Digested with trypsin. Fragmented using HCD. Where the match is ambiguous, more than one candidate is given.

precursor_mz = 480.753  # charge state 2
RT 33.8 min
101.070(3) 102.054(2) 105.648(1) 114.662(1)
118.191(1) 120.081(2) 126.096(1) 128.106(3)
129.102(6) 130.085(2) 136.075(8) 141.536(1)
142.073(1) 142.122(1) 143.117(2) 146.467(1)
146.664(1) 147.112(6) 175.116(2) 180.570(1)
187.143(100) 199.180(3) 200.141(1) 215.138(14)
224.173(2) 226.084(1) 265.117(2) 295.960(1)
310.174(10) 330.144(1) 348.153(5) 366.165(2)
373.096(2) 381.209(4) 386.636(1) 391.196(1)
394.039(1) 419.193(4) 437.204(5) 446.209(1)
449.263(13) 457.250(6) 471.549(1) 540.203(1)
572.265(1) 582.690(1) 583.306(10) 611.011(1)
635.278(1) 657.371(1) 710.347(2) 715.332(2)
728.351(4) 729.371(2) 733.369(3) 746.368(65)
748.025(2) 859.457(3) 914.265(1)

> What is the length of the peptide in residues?
8 residues long.

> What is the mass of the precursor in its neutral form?
959.491 Da = 2 × (m/z − 1.00728).

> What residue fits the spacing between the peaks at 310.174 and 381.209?
Difference 71.035, in line with alanine (A) (residue mass 71.037).

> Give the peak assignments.
m/z 147.112: y1
m/z 310.174: y2
m/z 381.209: y3
m/z 583.306: y5
m/z 746.368: y6
m/z 859.457: y7
m/z 215.138: b2
m/z 129.102: y1-H2O
m/z 130.085: y1-NH3
m/z 728.351: y6-H2O
m/z 187.143: a2
m/z 265.117: internal YT
m/z 348.153: internal YTT-H2O
m/z 366.165: internal YTT
m/z 437.204: internal YTTA
m/z 136.075: immonium Y

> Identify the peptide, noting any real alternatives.
  TIYTTAYK, 99%

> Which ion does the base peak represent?
Assignment for m/z 187.143: a2, i.e. the first 2 residues (TI), charge 1+, minus CO.